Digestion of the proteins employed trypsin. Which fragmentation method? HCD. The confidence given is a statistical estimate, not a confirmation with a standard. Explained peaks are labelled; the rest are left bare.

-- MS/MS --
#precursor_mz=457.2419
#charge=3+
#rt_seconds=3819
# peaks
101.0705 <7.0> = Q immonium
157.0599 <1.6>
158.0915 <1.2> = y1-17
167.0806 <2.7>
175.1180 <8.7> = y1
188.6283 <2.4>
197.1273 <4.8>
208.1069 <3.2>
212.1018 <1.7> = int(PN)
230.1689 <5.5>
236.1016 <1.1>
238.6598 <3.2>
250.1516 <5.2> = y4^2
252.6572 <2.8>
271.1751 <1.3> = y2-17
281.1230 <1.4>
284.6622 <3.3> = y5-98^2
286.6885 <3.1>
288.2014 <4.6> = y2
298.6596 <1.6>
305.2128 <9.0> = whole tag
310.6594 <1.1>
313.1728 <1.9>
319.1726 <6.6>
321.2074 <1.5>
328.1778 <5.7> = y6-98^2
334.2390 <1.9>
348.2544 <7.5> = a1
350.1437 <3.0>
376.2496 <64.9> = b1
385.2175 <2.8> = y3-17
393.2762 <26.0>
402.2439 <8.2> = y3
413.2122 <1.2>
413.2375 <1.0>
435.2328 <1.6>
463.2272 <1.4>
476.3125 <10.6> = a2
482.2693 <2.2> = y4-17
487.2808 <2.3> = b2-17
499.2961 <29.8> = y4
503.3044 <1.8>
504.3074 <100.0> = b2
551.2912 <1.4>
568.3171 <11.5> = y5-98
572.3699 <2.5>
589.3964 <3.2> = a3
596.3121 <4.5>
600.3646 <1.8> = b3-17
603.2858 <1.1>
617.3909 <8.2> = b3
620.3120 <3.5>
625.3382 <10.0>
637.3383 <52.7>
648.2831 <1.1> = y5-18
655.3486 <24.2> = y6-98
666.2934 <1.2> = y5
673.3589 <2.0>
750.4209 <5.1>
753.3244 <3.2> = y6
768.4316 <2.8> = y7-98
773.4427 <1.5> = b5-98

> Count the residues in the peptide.
Length: 9 residues.

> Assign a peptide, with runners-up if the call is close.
{"[+304.2071]-AQISS[+79.9663]PNLR": "99%"}

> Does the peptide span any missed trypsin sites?
Missed sites: 0.

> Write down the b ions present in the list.
b1, b2 and b3.

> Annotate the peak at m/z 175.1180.
m/z 175.1180 = y1; the last residue (R), charge 1+.